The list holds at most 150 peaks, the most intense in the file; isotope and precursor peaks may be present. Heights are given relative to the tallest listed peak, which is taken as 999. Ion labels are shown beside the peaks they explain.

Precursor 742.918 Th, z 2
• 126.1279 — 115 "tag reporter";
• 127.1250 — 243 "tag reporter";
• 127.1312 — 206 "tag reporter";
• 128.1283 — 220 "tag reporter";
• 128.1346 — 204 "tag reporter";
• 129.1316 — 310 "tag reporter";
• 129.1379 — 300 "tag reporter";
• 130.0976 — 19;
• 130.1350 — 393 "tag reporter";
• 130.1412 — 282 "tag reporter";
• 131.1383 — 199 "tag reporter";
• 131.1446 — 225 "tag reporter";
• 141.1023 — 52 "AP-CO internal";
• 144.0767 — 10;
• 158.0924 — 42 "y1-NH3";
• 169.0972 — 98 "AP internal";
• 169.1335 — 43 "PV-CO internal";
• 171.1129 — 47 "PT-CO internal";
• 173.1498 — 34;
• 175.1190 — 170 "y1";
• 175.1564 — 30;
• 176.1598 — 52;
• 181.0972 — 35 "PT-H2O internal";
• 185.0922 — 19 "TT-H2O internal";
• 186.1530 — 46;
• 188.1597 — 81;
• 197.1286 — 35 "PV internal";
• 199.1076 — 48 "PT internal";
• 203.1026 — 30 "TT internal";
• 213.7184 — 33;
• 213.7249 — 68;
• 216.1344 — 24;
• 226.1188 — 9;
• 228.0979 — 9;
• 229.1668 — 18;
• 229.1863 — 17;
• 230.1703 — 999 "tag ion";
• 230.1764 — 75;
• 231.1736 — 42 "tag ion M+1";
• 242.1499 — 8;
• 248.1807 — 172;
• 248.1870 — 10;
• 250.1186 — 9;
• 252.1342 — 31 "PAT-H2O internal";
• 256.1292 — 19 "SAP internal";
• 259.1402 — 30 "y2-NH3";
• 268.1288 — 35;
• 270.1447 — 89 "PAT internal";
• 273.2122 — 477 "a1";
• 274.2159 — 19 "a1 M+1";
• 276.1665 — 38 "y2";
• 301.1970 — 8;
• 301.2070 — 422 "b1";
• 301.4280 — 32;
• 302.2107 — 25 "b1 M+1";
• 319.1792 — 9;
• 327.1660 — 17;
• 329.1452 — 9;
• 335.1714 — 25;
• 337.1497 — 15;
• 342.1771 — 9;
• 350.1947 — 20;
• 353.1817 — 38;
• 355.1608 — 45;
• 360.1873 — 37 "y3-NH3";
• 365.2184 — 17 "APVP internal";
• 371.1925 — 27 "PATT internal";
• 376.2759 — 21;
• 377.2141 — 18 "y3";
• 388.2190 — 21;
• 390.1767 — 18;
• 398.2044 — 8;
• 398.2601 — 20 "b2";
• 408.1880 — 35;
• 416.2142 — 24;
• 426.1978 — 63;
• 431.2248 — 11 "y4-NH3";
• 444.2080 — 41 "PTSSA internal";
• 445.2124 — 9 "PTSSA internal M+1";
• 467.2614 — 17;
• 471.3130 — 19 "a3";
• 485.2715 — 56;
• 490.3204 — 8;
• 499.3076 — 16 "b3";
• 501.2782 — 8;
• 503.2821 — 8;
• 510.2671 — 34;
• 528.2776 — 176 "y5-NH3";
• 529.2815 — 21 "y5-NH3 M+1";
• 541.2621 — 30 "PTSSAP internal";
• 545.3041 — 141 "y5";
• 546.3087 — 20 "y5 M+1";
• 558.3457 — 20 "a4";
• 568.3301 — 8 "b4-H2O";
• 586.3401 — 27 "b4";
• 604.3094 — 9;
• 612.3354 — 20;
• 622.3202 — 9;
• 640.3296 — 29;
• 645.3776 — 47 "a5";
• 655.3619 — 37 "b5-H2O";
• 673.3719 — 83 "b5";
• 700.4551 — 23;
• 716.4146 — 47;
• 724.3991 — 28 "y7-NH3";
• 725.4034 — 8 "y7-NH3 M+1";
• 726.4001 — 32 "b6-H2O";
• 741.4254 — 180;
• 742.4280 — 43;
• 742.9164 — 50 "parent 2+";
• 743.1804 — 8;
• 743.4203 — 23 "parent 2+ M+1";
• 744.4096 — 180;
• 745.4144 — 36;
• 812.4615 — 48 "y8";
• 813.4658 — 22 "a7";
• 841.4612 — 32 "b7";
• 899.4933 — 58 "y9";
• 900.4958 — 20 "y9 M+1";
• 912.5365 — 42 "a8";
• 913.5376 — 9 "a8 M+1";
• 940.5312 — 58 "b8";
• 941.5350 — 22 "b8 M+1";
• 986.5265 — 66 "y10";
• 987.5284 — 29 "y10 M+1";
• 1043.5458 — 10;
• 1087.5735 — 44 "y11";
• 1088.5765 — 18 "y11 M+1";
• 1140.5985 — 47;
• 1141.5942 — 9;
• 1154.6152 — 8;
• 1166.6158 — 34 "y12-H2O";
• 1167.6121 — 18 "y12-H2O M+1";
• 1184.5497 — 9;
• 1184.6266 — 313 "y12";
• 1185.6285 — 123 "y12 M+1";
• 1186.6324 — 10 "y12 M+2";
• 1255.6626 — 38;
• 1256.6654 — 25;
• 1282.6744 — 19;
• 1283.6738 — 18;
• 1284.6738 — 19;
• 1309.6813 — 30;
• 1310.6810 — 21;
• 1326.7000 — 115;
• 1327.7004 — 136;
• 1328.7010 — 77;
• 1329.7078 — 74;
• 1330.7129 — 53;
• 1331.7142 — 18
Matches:
  [TMT6plex]-APTSSAPVPATTR (confident, 99%)
Mods: a TMT 6/10/11-plex tag on the N-terminus; Chemical formula: C61[13C]4H110N17[15N]O21; Monoisotopic mass: 1483.8197 Da; Intensity explained: 74%; Bond coverage: 10 of 12; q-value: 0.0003; Species: Mus musculus; Precursor neutral mass: 1483.821 Da; Residues the ladder does not order: A6-P7, P9-A10

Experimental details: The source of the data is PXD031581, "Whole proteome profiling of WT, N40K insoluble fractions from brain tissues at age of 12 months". Sample source (organism): Mus musculus. Digested with trypsin. The instrument was Q Exactive HF, and the fragmentation method was HCD.